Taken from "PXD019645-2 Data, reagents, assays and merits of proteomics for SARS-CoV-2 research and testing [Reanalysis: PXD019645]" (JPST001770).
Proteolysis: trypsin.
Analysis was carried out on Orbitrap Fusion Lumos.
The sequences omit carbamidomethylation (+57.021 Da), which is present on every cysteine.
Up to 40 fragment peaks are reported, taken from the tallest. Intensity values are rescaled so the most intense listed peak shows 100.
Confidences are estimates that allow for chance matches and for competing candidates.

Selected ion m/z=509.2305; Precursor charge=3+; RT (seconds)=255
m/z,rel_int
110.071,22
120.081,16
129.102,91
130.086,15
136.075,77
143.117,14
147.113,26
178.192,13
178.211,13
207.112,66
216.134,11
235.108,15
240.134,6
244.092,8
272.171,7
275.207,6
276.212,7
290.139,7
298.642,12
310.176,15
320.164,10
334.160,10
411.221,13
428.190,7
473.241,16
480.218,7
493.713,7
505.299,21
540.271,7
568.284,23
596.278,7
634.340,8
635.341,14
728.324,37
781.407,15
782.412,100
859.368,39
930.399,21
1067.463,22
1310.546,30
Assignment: SKDQHAMGMETYK
Posterior probability: 99%
Mods: none
Error: -0.3 ppm
Share of listed intensity explained: 58%
Bond coverage: 11 of 12
Residues the ladder does not order: D3-Q4
Peak annotations: 147.113 -> y1; 310.176 -> y2; 411.221 -> y3; 728.324 -> y6; 859.368 -> y7; 930.399 -> y8; 1067.463 -> y9; 1310.546 -> y11; 480.218 -> y12+++; 216.134 -> b2; 596.278 -> b5; 298.642 -> b5++; 334.160 -> b6++; 428.190 -> b8++; 493.713 -> b9++; 129.102 -> y1-H2O; 130.086 -> y1-NH3; 568.284 -> a5; 244.092 -> DQ internal; 110.071 -> immonium H; 136.075 -> immonium Y